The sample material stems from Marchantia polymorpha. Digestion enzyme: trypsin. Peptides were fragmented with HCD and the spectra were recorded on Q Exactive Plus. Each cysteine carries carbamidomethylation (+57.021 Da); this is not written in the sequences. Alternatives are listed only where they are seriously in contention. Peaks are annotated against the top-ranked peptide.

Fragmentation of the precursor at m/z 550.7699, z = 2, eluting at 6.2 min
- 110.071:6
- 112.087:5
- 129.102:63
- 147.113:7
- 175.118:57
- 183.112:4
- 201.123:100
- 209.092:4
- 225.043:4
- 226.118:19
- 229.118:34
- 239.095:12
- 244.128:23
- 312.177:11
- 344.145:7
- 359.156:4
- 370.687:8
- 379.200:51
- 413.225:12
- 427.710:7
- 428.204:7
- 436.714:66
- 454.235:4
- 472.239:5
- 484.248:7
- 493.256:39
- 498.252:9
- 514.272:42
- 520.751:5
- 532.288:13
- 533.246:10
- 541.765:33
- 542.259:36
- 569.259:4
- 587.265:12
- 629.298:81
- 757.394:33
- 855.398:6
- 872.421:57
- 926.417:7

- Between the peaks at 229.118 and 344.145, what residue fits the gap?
  A residue mass of 115.027, that of aspartate (D), matches the observed gap of 115.027.

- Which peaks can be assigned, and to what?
  175.12 [y1 +R], 312.18 [y2 +H], 413.23 [y3 +T], 514.27 [y4 +T], 629.30 [y5 +D], 757.39 [y6 +K], 379.20 [y6(2+)], 872.42 [y7 +D], 436.71 [y7(2+)], 493.26 [y8(2+) +L], 229.12 [b2 +DL], 344.15 [b3 +D], 472.24 [b4 +K], 587.27 [b5 +D], 926.42 [b8 +TTH], 370.69 [y6-NH3(2+)], 855.40 [y7-NH3], 427.71 [y7-H2O(2+)], 428.20 [y7-NH3(2+)], 484.25 [y8-H2O(2+)], 569.26 [b5-H2O], 201.12 [a2], 541.77 [precursor-H2O(2+)], 542.26 [precursor-NH3(2+)], 244.13 [internal-DK], 359.16 [internal-DKD], 110.07 [immonium H], 112.09 [immonium R-NH3]

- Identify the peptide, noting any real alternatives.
  * DLDKDTTHR	firm, 99%

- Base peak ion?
  Peak at m/z 201.123, assigned a2: the first 2 residues (DL), charge 1+, minus CO.

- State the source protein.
  ABC transporter E family member 2 (AXG93_242s1020, A0A176VNR2), residues 78 to 86.

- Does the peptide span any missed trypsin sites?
  No cut occurred after K4, so the count is 1.